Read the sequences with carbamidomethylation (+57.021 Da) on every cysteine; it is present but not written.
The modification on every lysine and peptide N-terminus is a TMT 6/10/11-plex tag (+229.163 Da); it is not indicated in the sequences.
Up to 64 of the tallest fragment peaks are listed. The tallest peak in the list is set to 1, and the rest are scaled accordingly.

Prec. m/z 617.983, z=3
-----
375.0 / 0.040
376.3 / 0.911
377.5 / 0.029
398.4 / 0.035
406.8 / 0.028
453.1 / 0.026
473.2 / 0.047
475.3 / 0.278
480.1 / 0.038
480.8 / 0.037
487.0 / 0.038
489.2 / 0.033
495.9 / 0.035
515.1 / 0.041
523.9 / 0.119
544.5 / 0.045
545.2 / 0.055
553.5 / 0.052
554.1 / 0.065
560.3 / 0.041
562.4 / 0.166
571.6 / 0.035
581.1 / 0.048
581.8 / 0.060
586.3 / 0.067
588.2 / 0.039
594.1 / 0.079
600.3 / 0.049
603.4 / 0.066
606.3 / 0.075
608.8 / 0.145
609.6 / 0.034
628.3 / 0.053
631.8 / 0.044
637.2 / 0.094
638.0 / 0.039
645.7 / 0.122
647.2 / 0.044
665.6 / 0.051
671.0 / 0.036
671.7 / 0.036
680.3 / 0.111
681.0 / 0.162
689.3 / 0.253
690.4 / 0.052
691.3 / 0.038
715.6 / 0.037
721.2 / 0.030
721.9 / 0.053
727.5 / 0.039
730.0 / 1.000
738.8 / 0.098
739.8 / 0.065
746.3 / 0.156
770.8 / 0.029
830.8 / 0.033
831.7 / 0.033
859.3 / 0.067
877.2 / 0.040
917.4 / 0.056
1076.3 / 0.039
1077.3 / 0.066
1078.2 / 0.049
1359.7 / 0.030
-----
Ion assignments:
y1+ +K: 376.3
y2+ +V: 475.3
y3+ +S: 562.4
y9++: 603.4
b2+ +QD: 473.2
b3+ +S: 560.3
b4+ +S: 647.2
b5+ +V: 746.3
b7+ +GN: 917.4
b8++ +E: 523.9
b10++ +DE: 645.7
b11++ +S: 689.3
b12++ +V: 738.8
b11-H2O++: 680.3
b12-H2O++: 730.0
y1+ iso1: 377.5
Sequence: QDSSVGNEDESVK
Match confidence: 99%
Theoretical neutral mass: 1850.9263 Da; Explained intensity: 59%; Backbone bonds with an ion: 9 of 12; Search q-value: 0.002; Source protein: Gem-associated protein 5 (Gemin5, Q8BX17); Location: 755-767; Taxon: Mus musculus; Precursor neutral mass: 1850.927 Da; Stretches of unproven order: Q1-D2, G6-N7, D9-E10

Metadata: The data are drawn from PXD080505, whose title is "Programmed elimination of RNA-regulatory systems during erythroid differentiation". Organisms in this study: Homo sapiens and Mus musculus. Enzyme: trypsin. Fragmentation was carried out by CID. MS2 resolution: low (0.5 m/z tolerance).